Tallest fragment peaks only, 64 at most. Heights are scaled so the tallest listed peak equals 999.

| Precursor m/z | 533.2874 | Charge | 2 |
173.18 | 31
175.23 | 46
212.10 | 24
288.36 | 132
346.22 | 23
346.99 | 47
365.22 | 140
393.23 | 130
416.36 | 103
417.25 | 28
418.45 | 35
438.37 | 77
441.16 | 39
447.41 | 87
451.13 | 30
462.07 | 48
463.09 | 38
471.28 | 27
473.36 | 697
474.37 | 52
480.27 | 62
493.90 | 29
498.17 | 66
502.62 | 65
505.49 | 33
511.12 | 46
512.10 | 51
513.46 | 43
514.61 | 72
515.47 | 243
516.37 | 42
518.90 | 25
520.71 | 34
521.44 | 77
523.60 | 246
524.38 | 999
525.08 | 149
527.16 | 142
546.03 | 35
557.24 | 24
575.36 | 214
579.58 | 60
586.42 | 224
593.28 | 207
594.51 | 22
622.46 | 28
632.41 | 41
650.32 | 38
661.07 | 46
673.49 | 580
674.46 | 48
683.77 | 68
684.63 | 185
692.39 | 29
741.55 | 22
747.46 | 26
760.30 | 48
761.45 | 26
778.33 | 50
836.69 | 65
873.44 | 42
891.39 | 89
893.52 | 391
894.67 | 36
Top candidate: ATGYSLGQIR (confidence 99%)
Modifications: none | Formula: C46H76N14O15 | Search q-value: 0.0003 | Neutral mass: 1064.560 Da
Fragment assignments:
  175.23 y1
  288.36 y2
  416.36 y3
  473.36 y4
  586.42 y5
  673.49 y6
  893.52 y8
  447.41 y8++
  173.18 b2
  393.23 b4
  480.27 b5
  593.28 b6
  650.32 b7
  891.39 b9
  212.10 b3-H2O
  575.36 b6-H2O
  632.41 b7-H2O
  873.44 b9-H2O
  365.22 a4
  524.38 prec-H2O++
  417.25 y3 isotope
  474.37 y4 isotope
  674.46 y6 isotope
  894.67 y8 isotope

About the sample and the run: Organisms in this study: Bathymodiolus thermophilus and Bathymodiolus azoricus. Conditions of this sample: material: gill tissue. Enzyme: trypsin. The fragment scans are low resolution (about ±0.5 m/z).